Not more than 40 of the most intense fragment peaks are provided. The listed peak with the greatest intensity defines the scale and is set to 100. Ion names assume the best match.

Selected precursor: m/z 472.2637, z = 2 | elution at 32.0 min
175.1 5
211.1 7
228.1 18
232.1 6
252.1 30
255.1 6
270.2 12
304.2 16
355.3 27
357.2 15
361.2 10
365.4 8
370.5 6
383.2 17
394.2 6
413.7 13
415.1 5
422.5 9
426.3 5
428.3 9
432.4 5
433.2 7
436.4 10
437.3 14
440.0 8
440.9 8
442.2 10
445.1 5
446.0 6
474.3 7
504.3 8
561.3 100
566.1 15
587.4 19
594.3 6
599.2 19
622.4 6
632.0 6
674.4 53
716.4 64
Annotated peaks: {"y1 +R": 175.1, "y2 +E": 304.2, "y3 +E": 433.2, "y4 +A": 504.3, "y5 +G": 561.3, "y6 +L": 674.4, "y7++ +L": 394.2, "b2 +K[+27.9949]L": 270.2, "b3 +L": 383.2, "y3-H2O": 415.1, "b2-H2O": 252.1, "b6-H2O": 622.4, "a3": 355.3}
Hits:
1) K[+27.9949]LLGAEER (about even)
2) [+27.9949]-KLLGAEER (about even)
The peaks do not settle the modification site.
Measured neutral mass: 942.513 Da

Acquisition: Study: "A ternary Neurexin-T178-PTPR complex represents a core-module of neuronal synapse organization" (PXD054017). The study covers Mus musculus and Rattus norvegicus. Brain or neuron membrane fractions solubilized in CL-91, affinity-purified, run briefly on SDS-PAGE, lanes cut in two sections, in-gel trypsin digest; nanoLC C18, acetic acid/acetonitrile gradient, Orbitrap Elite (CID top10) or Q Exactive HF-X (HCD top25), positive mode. Conditions of this sample: material: brain membrane fraction; treatment: affinity purification with anti-RTN4R; method: Orbitrap Elite, CID top10. The proteins were cleaved with trypsin. Fragment m/z values are accurate only to about 0.5.